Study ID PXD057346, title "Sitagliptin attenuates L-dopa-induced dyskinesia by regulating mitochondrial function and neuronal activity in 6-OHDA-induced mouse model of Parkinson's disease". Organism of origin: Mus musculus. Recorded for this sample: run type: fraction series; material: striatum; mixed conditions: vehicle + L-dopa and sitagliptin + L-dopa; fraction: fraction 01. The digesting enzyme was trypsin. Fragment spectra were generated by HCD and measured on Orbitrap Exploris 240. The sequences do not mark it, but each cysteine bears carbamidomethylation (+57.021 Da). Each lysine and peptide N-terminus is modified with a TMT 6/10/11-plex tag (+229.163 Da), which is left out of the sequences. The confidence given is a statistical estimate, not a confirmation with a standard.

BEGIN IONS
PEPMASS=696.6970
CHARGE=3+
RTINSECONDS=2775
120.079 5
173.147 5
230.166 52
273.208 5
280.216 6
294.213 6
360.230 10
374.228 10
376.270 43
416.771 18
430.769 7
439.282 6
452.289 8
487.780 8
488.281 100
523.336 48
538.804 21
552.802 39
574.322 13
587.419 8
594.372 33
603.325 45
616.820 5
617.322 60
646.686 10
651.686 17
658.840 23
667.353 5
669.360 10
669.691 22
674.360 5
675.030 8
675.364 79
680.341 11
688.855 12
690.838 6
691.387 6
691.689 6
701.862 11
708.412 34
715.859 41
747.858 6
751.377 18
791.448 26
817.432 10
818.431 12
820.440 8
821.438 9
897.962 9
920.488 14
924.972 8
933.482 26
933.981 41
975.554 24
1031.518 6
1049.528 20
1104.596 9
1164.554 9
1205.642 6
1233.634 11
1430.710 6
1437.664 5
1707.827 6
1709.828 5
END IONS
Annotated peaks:
ion	m/z
y1 +K	376.270
y2 +F	523.336
y3 +A	594.372
y4 +N	708.412
b1 +K	587.419
b1^2	294.213
b2^2 +C	374.228
b3^2 +L	430.769
b4 +D	975.554
b4^2	488.281
b5 +E	1104.596
b5^2	552.802
b6 +E	1233.634
b6^2	617.322
b7^2 +M[Oxidation]	690.838
b8^2 +N	747.858
y4-17	691.387
y5-64	791.448
y6-64	920.488
y7-64	1049.528
y8-64	1164.554
y10-64	1437.664
b8-64	1430.710
a6	1205.642
prec-64^3	675.364
imm F	120.079
whole tag	230.166
Call: KCLDEEM[Oxidation]NAFK, near certain, 99%
Mods: oxidation on M7
Error: -14.7 ppm
Cleavages seen: 10 of 10
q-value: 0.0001
Species: Mus musculus
Order not fixed by the main ion series: none